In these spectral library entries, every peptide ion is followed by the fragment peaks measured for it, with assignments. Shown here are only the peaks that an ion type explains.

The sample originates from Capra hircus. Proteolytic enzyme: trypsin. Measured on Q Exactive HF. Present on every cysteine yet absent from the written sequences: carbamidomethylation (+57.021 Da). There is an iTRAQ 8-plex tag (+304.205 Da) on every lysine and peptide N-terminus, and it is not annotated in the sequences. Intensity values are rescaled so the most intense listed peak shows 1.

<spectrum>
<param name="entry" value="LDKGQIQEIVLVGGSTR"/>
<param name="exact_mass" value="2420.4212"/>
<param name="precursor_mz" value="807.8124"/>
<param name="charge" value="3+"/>
<x>158.0926 175.1191 390.2971 418.2940 477.2430 483.3130 533.3214 575.8536 576.3171 632.3942 689.3953 696.4266 760.9465 788.4642 817.4948 867.0261 901.5477 1030.5908 1141.6362 1158.6514 1271.7350 1456.8191</x>
<int>0.15 0.46 0.15 0.54 0.79 0.20 1.00 0.95 0.65 0.28 0.74 0.38 0.86 0.81 0.28 0.16 0.49 0.47 0.22 0.51 0.26 0.22</int>
<label>"y1-NH3" "y1" "a1" "b1" "y5" "b3 2+" "b2" "b5 2+" "y6" "b6 2+" "y7" "b7 2+" "b8 2+" "y8" "b9 2+" "b10 2+" "y9" "y10" "y11-NH3" "y11" "y12" "y14"</label>
</spectrum>
Estimated probability: 99%

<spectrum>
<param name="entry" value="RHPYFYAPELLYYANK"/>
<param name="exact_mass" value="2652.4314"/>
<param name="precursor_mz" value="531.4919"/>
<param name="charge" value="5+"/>
<x>102.0549 136.0758 199.1083 227.1027 235.1080 305.2093 340.1868 348.2144 429.7464 451.3148 461.3090 503.2819 565.3575 584.8114 598.3645 620.3325 636.3929 733.3772 789.9241 799.4595 1239.6494</x>
<int>0.05 1.00 0.06 0.13 0.04 0.04 0.09 0.04 0.17 0.13 0.03 0.26 0.10 0.24 0.04 0.20 0.07 0.23 0.04 0.04 0.05</int>
<label>"imm. E" "imm. Y" "internal PE-CO" "internal PE" "internal YA" "cleaved tag" "internal PEL" "b3 2+" "b4 2+" "y1" "b1" "b5 2+" "y2" "b6 2+" "b2" "b7 2+" "y3" "b9 2+" "b10 2+" "y4" "b7"</label>
</spectrum>
Estimated probability: 99%

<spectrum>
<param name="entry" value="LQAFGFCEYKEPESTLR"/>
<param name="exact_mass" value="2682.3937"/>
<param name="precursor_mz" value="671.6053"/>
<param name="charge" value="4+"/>
<x>101.0709 102.0550 133.0434 136.0759 175.1200 290.0819 351.6912 418.2935 476.2834 546.3506 617.3881 632.3701 702.3762 764.4596 813.4258 821.4805 831.4223 858.4310</x>
<int>0.46 0.19 0.26 0.37 0.51 0.16 0.15 1.00 0.19 0.75 0.82 0.14 0.90 0.16 0.14 0.31 0.32 0.17</int>
<label>"imm. Q" "imm. E" "imm. C(cam)" "imm. Y" "y1" "internal CE" "y6 2+" "b1" "y4" "b2" "b3" "y8 2+" "y6" "b4" "y7-H2O" "b5" "y7" "y11 2+"</label>
</spectrum>
Estimated probability: 99%

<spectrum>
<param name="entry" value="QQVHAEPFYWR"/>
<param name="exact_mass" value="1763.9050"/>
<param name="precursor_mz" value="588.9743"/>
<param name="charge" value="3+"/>
<x>101.0709 110.0713 136.0757 158.0933 159.0903 175.1187 181.1087 209.1041 217.1346 245.1286 344.1721 399.2301 405.2705 408.1909 433.2666 499.2737 507.2363 524.2615 533.3315 561.3255 632.3962 660.3936 671.3264 751.3548 768.3820 897.4268 968.4637 1105.5087</x>
<int>0.17 1.00 0.07 0.04 0.09 0.17 0.04 0.07 0.13 0.14 0.06 0.11 0.04 0.07 0.36 0.04 0.04 0.04 0.07 0.40 0.07 0.22 0.05 0.04 0.30 0.07 0.16 0.05</int>
<label>"imm. Q" "imm. H" "imm. Y" "y1-NH3" "imm. W" "y1" "internal HA-CO" "internal HA" "internal PF-CO" "internal PF" "y2-NH3" "b4 2+" "a1" "internal PFY" "b1" "b6 2+" "y3-NH3" "y3" "a2" "b2" "a3" "b3" "y4" "y5-NH3" "y5" "y6" "y7" "y8"</label>
</spectrum>
Estimated probability: 99%

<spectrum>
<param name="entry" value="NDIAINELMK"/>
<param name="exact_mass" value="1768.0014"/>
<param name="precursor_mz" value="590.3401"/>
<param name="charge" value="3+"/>
<x>102.0549 104.0528 305.2081 357.1769 419.2513 451.3142 534.2785 582.3547 647.3627 690.4059 695.4404 718.4000 831.4851 945.5331 1074.5636</x>
<int>0.13 0.10 0.24 0.06 0.14 0.40 1.00 0.35 0.47 0.06 0.09 0.77 0.15 0.09 0.07</int>
<label>"imm. E" "imm. M" "cleaved tag" "internal INE" "b1" "y1" "b2" "y2" "b3" "a4" "y3" "b4" "b5" "b6" "b7"</label>
</spectrum>
Estimated probability: 99%

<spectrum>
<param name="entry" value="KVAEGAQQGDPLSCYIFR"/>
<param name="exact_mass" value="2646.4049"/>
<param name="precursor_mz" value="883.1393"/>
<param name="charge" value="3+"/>
<x>101.0713 175.1183 305.1642 305.2099 322.1889 369.2558 418.7905 454.3057 518.8317 547.3430 582.8676 598.3406 646.8896 737.5065 788.4308 796.9426 836.5688 845.3951 958.4771 1055.5341 1164.7120 1227.5902 1355.6272</x>
<int>0.11 0.15 0.05 0.09 0.07 0.39 0.20 0.17 0.14 0.18 0.14 0.06 0.13 0.10 0.08 0.10 0.06 0.18 0.11 1.00 0.06 0.10 0.06</int>
<label>"imm. Q" "y1" "y2-NH3" "cleaved tag" "y2" "b1 2+" "b2 2+" "b3 2+" "b4 2+" "b5 2+" "b6 2+" "y4" "b7 2+" "b1" "b10-NH3 2+" "b10 2+" "b2" "y6" "y7" "y8" "b6" "y10" "y11"</label>
</spectrum>
Estimated probability: 99%